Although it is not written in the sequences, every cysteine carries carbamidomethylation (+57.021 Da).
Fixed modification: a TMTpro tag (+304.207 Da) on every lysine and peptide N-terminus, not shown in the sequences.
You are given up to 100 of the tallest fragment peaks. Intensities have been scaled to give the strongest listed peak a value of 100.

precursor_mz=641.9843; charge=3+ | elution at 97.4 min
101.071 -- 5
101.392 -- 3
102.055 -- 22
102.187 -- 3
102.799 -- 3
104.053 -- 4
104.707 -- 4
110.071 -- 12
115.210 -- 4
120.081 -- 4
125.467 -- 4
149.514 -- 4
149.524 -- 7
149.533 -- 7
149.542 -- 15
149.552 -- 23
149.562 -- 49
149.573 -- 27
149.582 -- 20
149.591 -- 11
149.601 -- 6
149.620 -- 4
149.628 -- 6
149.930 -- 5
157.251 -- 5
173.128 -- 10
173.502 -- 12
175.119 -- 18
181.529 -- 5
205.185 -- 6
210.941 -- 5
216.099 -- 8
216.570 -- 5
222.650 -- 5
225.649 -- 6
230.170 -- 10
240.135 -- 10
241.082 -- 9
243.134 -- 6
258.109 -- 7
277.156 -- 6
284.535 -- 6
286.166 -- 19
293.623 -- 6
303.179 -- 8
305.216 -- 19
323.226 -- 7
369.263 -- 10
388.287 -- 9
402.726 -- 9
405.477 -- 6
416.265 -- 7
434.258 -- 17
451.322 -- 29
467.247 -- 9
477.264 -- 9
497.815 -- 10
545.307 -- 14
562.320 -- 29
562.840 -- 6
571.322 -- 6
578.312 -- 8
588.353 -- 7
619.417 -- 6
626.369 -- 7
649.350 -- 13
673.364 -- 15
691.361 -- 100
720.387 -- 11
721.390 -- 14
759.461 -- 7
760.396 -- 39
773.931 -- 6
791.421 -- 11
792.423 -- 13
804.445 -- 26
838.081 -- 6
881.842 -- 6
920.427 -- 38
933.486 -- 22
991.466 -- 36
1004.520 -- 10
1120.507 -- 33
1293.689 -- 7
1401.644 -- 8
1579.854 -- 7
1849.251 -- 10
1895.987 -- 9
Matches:
1. EQELEACSQELQR (high)
Share of listed intensity explained: 42%; Bond coverage: 12 of 12; Taxon: Mus musculus; Observed mass: 1922.931 Da; Residues the ladder does not order: none
Fragment annotation: 101.071 imm Q, 102.055 imm E, 175.119 y1, 303.179 y2, 305.216 intact tag, 416.265 y3, 434.258 b1, 545.307 y4, 562.320 b2, 673.364 y5, 691.361 b3, 760.396 y6, 804.445 b4, 920.427 y7, 933.486 b5, 991.466 y8, 1004.520 b6, 1120.507 y9

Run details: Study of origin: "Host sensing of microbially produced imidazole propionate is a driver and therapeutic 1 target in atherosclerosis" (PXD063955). The sample was prepared from Mus musculus. Protease: trypsin. Precursors were fragmented using HCD; instrument: Orbitrap Fusion.